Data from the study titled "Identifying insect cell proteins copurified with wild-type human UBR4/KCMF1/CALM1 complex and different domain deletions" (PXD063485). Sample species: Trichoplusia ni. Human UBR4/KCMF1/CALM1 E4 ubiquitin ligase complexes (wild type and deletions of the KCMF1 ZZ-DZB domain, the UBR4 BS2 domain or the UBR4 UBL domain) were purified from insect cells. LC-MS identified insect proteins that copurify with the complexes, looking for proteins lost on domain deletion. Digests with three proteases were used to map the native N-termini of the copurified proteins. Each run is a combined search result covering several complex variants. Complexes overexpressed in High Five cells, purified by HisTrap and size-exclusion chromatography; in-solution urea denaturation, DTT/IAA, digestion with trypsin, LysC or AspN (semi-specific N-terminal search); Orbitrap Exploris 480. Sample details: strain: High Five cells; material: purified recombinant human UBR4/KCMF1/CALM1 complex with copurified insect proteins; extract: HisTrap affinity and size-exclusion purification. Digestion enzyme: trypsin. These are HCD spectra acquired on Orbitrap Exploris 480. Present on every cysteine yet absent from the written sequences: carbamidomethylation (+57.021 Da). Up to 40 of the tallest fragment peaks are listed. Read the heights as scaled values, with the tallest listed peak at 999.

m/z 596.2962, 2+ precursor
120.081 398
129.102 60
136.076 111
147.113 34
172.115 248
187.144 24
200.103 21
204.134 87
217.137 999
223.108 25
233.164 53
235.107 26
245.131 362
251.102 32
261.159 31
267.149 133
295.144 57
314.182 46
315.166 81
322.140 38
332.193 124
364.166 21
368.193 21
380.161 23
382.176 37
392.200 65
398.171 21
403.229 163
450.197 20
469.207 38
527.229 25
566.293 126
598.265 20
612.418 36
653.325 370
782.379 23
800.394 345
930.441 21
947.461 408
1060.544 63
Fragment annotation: 147.113 y(1); 204.134 y(2); 332.193 y(3); 403.229 y(4); 566.293 y(5); 653.325 y(6); 800.394 y(7); 947.461 y(8); 1060.544 y(9); 245.131 b(2); 392.200 b(3); 129.102 y(1)-18; 314.182 y(3)-18; 315.166 y(3)-17; 782.379 y(7)-18; 930.441 y(8)-17; 217.137 a(2); 200.103 int. AQ; 223.108 int. SY-28; 233.164 int. LF-28; 235.107 int. FS; 251.102 int. SY; 261.159 int. LF; 267.149 int. FF-28; 295.144 int. FF; 322.140 int. SYA; 364.166 int. FFS-18; 380.161 int. FSY-18; 382.176 int. FFS; 398.171 int. FSY; 450.197 int. SYAQ; 469.207 int. FSYA; 120.081 Imm-F; 136.076 Imm-Y
Possible identities:
* MLFFSYAQGK (0.99)
Molecular formula: C57H82N12O14S; Intensity explained: 92%; Bonds covered: 9 of 9; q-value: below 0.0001; Order taken from the database: none